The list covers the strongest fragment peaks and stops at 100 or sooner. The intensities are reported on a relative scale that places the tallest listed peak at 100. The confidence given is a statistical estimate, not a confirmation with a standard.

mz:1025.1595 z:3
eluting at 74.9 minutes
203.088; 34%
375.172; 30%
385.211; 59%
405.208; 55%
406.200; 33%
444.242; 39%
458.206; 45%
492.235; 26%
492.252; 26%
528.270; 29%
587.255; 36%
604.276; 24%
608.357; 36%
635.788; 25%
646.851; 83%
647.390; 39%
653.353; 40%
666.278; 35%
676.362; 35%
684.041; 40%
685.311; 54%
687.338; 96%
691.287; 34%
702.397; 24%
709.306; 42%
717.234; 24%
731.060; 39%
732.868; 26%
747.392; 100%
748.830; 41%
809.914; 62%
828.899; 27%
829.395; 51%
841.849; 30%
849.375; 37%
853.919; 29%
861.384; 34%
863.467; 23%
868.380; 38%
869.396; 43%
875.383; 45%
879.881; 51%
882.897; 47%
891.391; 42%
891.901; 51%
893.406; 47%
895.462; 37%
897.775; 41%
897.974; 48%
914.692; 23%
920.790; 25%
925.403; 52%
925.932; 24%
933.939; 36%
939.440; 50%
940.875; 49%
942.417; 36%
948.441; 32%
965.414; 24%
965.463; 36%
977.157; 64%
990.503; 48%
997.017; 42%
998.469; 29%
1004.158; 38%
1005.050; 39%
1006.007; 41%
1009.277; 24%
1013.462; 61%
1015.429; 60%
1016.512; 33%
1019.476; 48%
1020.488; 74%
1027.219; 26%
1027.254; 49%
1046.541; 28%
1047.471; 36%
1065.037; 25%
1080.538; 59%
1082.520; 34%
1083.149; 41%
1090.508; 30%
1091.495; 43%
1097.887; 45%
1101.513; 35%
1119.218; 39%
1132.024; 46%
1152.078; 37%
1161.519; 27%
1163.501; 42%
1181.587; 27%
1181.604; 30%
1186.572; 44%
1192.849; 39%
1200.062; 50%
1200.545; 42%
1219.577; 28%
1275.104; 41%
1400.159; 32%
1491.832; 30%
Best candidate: M(+15.99)TGGLQTYASDQVQNNGLVDAFAALSSGNK (prob. 0.90)
Mods: oxidation on M1
Monoisotopic mass: 3072.4458 Da
Precursor error: +3.5 ppm
Bond coverage: 9 of 29
Organism: Bos taurus
Precursor neutral mass: 3072.457 Da
Order not shown by the fragments: M1-Q6, T7-Y8, S10-G17, L18-V19, D20-F22, A24-L25, S27-K30
Ion assignments: y8 at 747.392 | y13²⁺ at 646.851 | y11 at 1080.538 | y4 at 405.208 | b9 at 939.440 | precursor-NH3³⁺ at 1019.476 | b5-H2O at 458.206 | b8 at 868.380 | b6-NH3 at 587.255 | y7 at 676.362 | y5 at 492.235 | b6 at 604.276

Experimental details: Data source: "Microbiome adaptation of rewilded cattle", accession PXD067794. Sample organism: Bos taurus. Recorded for this sample: material: feces; setting: rewilded free-ranging herd, forest and coastal foraging; extract: microbial cell protein, in-gel tryptic digest. Proteins were proteolysed with trypsin. What were the spectra measured on? timsTOF Pro.